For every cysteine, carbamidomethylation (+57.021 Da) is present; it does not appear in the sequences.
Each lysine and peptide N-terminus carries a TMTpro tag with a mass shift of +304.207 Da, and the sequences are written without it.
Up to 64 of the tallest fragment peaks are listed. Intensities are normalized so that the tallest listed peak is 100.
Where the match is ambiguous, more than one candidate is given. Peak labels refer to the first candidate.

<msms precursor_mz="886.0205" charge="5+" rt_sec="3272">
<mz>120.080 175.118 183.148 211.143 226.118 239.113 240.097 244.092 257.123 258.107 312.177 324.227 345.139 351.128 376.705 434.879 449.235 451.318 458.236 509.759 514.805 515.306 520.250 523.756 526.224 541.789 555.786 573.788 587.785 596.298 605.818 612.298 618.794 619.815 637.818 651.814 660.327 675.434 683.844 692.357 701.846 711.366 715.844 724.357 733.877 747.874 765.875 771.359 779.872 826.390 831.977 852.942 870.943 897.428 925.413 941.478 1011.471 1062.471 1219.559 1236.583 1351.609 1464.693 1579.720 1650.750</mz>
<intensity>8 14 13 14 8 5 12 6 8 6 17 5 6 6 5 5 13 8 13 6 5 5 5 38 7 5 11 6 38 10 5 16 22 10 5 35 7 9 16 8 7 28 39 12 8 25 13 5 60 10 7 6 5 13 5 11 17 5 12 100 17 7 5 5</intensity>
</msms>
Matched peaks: {"y(1) +R": 175.118, "y(2) +H": 312.177, "y(3) +H": 449.235, "y(4) +Y": 612.298, "y(5) +V": 711.366, "y(6) +D": 826.390, "y(7) +A": 897.428, "y(8) +N": 1011.471, "y(10) +PQ": 1236.583, "y(10)^2+": 618.794, "y(11) +D": 1351.609, "y(12) +I": 1464.693, "y(13) +D": 1579.720, "y(14) +A": 1650.750, "b(4)^2+": 376.705, "b(5)^2+ +Y": 458.236, "b(6)^2+ +M": 523.756, "b(7)^2+ +Q": 587.785, "b(8)^2+ +Q": 651.814, "b(9)^2+ +Q": 715.844, "b(10)^2+ +Q": 779.872, "b(13)^2+ +PLL": 941.478, "y(10)-NH3": 1219.559, "b(10)-NH3^2+": 771.359, "internal PL-CO": 183.148, "internal PL": 211.143, "internal QP": 226.118, "internal QD": 244.092, "internal QQ": 257.123, "internal AAD": 258.107, "internal PLL": 324.227, "internal TQD": 345.139, "internal PQNAD": 526.224, "imm F": 120.080}
Proposed peptide: RGSM[+15.9949]YMQQQQPLLSTQDFNMAADIDPQNADVYHHR
Reliability: near certain, 98%
PTMs: oxidation on M4; Formula: C182[13C]7H290N54[15N]2O61S3; Error: +0.3 ppm; Explained intensity: 72%; Cleavages seen: 21 of 34; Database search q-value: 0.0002; Protein: Mitochondrial import receptor subunit TOM70 (TOMM70, O94826); Protein positions: 373-407; Taxon: Homo sapiens; Observed mass: 4425.066 Da; Residues the ladder does not order: R1-M4, P11-L13, S14-A21, P26-Q27

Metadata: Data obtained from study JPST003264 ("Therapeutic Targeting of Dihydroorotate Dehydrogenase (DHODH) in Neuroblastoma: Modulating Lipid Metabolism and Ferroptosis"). The sample was sourced from Homo sapiens. Sample details: strain: SK-N-BE(2)C; material: cells; medium: DMEM with 10% fetal bovine serum; mixed conditions: Regorafenib vs DMSO vehicle, DHODH shRNA knockdown vs LacZ control; fraction: fraction 7. The enzyme used for digestion was trypsin. Acquisition details: instrument Orbitrap Fusion Lumos, fragmentation HCD.